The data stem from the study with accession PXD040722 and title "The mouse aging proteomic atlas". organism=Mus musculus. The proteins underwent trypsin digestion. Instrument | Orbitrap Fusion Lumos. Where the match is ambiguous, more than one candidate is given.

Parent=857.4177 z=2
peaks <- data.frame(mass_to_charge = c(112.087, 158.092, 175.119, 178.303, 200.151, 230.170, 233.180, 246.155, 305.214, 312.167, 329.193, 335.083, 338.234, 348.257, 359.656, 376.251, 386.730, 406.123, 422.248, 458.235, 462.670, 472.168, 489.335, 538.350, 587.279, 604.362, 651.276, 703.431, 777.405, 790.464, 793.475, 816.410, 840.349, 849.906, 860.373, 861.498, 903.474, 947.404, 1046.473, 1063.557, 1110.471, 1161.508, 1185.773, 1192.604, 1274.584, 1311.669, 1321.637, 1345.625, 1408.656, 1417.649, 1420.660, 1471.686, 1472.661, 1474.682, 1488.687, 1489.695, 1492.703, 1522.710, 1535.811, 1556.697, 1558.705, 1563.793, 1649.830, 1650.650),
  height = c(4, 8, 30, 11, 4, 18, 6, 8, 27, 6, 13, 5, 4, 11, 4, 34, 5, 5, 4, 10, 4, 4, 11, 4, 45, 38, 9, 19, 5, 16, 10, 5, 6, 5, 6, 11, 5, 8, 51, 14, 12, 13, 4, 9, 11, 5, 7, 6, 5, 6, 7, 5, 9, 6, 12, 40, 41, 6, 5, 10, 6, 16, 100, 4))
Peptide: (+304.21)-ALDVSASDEEM(+15.99)AR (99%)
Modified residues: a TMTpro tag on the N-terminus and oxidation on M11; Elemental formula: C63[13C]7H117N17[15N]2O28S; Precursor error: -0.2 ppm; Intensity explained: 51%; Backbone bonds with an ion: 11 of 12; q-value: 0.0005; From protein: Acylamino-acid-releasing enzyme (Apeh, Q8R146); Protein positions: 181-193; Measured neutral mass: 1712.821 Da; Residues the ladder does not order: S7-D8
Fragment ions: 175.119 y1+ | 246.155 y2+ | 651.276 y5+ | 1110.471 y10+ | 376.251 b1+ | 489.335 b2+ | 604.362 b3+ | 703.431 b4+ | 790.464 b5+ | 861.498 b6+ | 1063.557 b8+ | 1192.604 b9+ | 1321.637 b10+ | 158.092 y1-NH3+ | 329.193 y3-CH4SO+ | 458.235 y4-CH4SO+ | 587.279 y5-CH4SO+ | 860.373 y8-CH4SO+ | 947.404 y9-CH4SO+ | 1046.473 y10-CH4SO+ | 1161.508 y11-CH4SO+ | 1274.584 y12-CH4SO+ | 348.257 a1+ | 112.087 imm(R-NH3) | 305.214 cleaved tag